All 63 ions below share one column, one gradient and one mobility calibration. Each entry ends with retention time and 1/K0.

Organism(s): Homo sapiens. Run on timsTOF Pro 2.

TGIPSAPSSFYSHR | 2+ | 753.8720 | 53.6 min | 1.021
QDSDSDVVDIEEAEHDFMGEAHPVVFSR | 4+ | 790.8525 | 87.6 min | 1.025
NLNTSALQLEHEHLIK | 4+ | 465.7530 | 59.0 min | 0.804
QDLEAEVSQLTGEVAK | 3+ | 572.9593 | 82.5 min | 0.882
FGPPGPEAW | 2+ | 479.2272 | 74.8 min | 0.789
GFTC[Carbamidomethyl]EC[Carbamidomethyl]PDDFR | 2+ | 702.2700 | 52.9 min | 0.994
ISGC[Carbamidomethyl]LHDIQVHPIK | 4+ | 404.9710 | 50.0 min | 0.795
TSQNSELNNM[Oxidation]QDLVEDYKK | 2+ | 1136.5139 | 48.6 min | 1.239
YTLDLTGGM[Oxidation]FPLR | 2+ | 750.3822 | 82.6 min | 1.034
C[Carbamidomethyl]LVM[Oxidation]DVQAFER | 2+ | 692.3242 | 65.1 min | 1.002
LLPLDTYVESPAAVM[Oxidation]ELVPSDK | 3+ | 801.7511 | 94.4 min | 1.064
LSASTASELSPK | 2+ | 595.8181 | 44.4 min | 0.952
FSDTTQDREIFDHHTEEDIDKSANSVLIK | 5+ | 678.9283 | 64.5 min | 0.965
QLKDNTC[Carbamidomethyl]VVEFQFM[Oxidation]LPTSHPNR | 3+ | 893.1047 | 71.9 min | 1.077
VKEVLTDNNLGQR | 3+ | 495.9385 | 39.9 min | 0.795
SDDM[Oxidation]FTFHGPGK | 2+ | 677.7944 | 45.9 min | 0.989
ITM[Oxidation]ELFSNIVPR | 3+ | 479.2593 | 77.0 min | 0.848
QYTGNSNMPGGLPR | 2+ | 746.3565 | 48.8 min | 1.021
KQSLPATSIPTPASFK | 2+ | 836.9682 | 61.4 min | 1.110
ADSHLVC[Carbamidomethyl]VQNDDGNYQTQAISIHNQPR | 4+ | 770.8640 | 55.1 min | 0.992
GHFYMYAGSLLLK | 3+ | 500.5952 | 74.3 min | 0.823
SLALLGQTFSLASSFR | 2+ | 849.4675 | 98.1 min | 1.110
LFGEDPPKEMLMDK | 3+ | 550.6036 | 65.3 min | 0.844
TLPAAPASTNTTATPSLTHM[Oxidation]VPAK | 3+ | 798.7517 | 56.0 min | 1.053
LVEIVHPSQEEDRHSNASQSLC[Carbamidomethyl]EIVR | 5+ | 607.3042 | 58.9 min | 0.929
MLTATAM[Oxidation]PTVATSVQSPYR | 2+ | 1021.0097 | 62.4 min | 1.220
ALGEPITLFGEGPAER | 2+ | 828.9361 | 80.1 min | 1.075
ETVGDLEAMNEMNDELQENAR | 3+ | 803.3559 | 76.8 min | 0.999
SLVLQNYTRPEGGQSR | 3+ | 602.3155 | 48.7 min | 0.890
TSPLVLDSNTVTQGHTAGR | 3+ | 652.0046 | 54.2 min | 0.956
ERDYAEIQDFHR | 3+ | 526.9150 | 43.0 min | 0.858
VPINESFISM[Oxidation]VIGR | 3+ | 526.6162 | 86.3 min | 0.844
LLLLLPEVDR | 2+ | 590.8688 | 87.5 min | 0.948
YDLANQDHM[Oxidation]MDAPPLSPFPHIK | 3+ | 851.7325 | 71.4 min | 0.985
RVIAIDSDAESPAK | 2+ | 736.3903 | 40.8 min | 1.042
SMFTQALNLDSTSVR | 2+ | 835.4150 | 77.4 min | 1.092
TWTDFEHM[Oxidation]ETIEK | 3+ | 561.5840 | 56.8 min | 0.905
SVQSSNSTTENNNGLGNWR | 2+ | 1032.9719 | 47.1 min | 1.164
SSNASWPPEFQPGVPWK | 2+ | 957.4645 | 83.3 min | 1.136
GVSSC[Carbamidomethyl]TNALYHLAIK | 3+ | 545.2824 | 62.0 min | 0.829
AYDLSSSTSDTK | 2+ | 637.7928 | 36.1 min | 0.960
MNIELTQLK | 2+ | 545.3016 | 63.6 min | 0.894
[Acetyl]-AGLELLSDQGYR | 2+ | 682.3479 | 85.4 min | 1.007
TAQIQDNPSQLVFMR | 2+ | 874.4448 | 73.5 min | 1.114
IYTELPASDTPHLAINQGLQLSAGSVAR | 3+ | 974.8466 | 81.4 min | 1.105
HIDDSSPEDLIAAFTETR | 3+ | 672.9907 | 89.7 min | 0.952
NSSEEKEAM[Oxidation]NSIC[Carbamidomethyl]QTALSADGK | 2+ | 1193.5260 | 49.5 min | 1.308
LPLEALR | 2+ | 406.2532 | 62.7 min | 0.779
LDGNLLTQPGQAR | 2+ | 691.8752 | 55.2 min | 1.005
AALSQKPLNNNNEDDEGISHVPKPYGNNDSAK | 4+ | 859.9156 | 48.6 min | 1.038
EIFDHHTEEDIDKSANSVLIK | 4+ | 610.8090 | 62.8 min | 0.937
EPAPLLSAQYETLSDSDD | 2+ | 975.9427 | 81.3 min | 1.156
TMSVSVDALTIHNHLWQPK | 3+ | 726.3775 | 73.1 min | 1.015
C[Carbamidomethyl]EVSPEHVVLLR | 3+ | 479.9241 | 57.3 min | 0.865
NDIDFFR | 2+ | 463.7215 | 63.3 min | 0.821
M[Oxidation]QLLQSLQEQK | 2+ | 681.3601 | 55.2 min | 1.006
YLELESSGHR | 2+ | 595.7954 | 60.0 min | 0.971
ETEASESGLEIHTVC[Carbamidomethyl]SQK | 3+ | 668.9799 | 45.5 min | 0.965
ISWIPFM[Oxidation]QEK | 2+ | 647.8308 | 75.8 min | 0.952
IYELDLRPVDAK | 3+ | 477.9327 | 62.3 min | 0.860
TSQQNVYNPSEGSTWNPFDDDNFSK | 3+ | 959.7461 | 80.4 min | 1.007
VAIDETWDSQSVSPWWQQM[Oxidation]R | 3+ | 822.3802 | 84.1 min | 0.937
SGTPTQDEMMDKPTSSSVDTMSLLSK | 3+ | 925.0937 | 68.4 min | 1.044